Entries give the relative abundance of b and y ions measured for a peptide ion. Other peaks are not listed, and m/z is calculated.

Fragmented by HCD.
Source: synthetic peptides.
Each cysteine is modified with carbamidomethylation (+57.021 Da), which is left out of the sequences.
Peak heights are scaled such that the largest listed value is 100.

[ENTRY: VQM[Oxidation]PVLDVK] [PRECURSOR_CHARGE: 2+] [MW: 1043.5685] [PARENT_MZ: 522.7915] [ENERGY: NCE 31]
   peak_mz      int %      label
   147.113         14         y1
   228.134         70         b2
   246.181         47         y2
   335.710          5      y6^2+
   361.208         13         y3
   375.170         16         b3
   409.228          6      y7^2+
   473.257          9      y8^2+
   474.292         14         y4
   571.291          2         b5
   573.361          5         y5
   670.413        100         y6
   817.449         62         y7
   945.507          2         y8
END

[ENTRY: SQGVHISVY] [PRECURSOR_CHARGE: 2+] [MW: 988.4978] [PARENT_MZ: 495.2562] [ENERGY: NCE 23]
   peak_mz      int %      label
   182.081        100         y1
   216.098         42         b2
   273.119          3         b3
   281.150         14         y2
   311.669          1      b6^2+
   355.185          8      b7^2+
   368.182          3         y3
   372.188          2         b4
   404.719          9      b8^2+
   451.740          5      y8^2+
   481.266          3         y4
   509.247          7         b5
   618.325          7         y5
   622.331         12         b6
   709.363         28         b7
   717.393          2         y6
   774.414         69         y7
   808.431         82         b8
   902.473          1         y8
END

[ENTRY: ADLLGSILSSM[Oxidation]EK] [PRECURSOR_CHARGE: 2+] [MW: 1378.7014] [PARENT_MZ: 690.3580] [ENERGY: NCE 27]
   peak_mz      int %      label
   147.113          3         y1
   187.071          5         b2
   300.155         74         b3
   413.239         12         b4
   423.191          4         y3
   470.261          6         b5
   510.223         11         y4
   540.784          7     y10^2+
   557.293          6         b6
   597.255         31         y5
   670.377          5         b7
   710.339         43         y6
   783.461          3         b8
   823.423         17         y7
   910.455         25         y8
   967.477        100         y9
  1080.561         21        y10
END